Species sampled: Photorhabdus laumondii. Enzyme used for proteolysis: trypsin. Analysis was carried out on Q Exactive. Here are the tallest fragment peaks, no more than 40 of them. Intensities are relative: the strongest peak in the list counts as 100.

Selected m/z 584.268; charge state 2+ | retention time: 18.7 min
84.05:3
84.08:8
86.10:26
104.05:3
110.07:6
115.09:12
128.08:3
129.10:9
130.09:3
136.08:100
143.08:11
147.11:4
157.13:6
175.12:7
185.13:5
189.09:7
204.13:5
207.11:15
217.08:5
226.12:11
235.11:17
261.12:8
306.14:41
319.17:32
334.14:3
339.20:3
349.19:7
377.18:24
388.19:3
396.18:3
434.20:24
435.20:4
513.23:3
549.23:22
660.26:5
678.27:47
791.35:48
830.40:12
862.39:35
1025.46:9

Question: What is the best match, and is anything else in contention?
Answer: AAYAIEDN(deam)GSR
Match confidence: secure, 99%

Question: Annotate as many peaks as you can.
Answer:
84.05 imm(E-18)
86.10 imm(L/I)
115.09 a2
136.08 imm(Y)
143.08 b2
157.13 int(AI-28)
175.12 y1
185.13 int(AI)
207.11 int(AY-28)
235.11 int(AY)
306.14 b3
319.17 y3
349.19 a4
377.18 b4
396.18 y7^2
434.20 y4
435.20 y4+i
513.23 y9^2
549.23 y5
660.26 y6-18
678.27 y6
791.35 y7
862.39 y8
1025.46 y9

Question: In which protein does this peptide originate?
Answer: NADP-dependent malic enzyme (GPY51_00960, A0A6L9JEY3), residues 238 to 248.

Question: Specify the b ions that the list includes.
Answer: b2, b3 and b4.

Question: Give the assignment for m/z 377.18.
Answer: m/z 377.18 = b4; the first 4 residues (AAYA), charge 1+.

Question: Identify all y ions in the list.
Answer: y1, y3, y4, y5, y6, y7, y8 and y9.